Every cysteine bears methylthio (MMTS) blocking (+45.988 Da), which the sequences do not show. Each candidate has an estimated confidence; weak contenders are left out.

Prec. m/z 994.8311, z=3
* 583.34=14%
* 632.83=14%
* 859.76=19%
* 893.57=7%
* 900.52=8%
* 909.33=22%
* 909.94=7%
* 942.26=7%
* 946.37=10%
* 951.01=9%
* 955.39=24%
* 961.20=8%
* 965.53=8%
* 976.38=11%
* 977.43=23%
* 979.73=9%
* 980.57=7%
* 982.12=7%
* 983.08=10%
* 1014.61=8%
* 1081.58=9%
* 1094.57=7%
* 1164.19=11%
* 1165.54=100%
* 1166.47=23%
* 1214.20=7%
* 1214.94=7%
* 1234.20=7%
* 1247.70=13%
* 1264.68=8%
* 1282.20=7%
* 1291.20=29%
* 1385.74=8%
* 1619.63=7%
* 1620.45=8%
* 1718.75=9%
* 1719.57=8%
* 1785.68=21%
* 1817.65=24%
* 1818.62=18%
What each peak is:
583.34	y11^2
632.83	y12^2
859.76	b15^2
900.52	b16-H2O^2
909.33	b16^2
955.39	y9
982.12	y18-H2O^2
1014.61	b18^2
1165.54	y11
1166.47	y11+i
1247.70	y12-NH3
1264.68	y12
1619.63	b14
1620.45	b14+i
1718.75	b15 or y16-H2O
1817.65	b16
1818.62	b16+i
Proposed peptide: TMIEDLGLEEDDEEVVPLPNVNSAILK
Estimated confidence: toss-up, 60%
Neutral mass: 2981.471 Da

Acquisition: The biological material was derived from Bemisia tabaci. Experimental condition: material: whole adult insects; medium: cotton seedlings. Protease: trypsin. Mass spectrometer used: LTQ Orbitrap Velos. Fragment tolerance: 0.5 m/z.